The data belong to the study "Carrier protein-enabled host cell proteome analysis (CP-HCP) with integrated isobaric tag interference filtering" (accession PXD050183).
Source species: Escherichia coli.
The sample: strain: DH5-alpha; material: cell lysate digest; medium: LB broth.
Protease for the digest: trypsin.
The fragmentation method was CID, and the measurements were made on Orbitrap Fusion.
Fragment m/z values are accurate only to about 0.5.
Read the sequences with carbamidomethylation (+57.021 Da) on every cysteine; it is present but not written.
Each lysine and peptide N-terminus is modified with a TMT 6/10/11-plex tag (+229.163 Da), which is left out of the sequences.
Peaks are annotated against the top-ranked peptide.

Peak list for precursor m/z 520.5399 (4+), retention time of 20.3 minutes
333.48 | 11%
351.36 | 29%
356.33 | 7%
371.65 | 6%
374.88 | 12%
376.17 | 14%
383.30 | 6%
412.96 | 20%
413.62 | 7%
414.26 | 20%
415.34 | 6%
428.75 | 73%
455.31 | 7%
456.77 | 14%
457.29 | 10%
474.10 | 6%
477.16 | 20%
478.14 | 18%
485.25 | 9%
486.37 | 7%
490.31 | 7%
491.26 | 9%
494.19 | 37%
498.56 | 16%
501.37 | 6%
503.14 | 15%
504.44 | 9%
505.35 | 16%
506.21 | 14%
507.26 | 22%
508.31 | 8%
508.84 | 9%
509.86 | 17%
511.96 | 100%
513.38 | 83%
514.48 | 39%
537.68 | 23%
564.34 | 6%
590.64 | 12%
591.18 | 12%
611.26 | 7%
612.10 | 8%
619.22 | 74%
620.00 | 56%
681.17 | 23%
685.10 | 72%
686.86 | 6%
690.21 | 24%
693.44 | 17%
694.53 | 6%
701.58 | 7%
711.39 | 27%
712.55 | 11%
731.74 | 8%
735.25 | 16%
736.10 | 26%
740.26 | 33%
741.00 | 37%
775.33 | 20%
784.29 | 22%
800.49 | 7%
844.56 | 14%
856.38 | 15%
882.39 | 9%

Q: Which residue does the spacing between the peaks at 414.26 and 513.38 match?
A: Peak-to-peak difference 99.12; matches valine (V), residue mass 99.07.

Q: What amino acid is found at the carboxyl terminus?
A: Lysine, symbol K.

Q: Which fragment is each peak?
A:
ion	m/z
y1 +K	376.17
y2 +M	507.26
y4++ +GH	351.36
y8++	590.64
y9++ +G	619.22
y10++ +M	685.10
y11++ +T	735.25
b2 +AL	414.26
b3 +V	513.38
b5 +PT	711.39
b11++	690.21
y2-NH3	490.31
b5-H2O	693.44
b2 isotope	415.34
y2 isotope	508.31
b5-H2O isotope	694.53
b5 isotope	712.55

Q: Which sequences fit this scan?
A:
- ALVPTMGNLHDGHMK - 99%

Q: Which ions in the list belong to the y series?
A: y1, y2, y4, y8, y9, y10 and y11.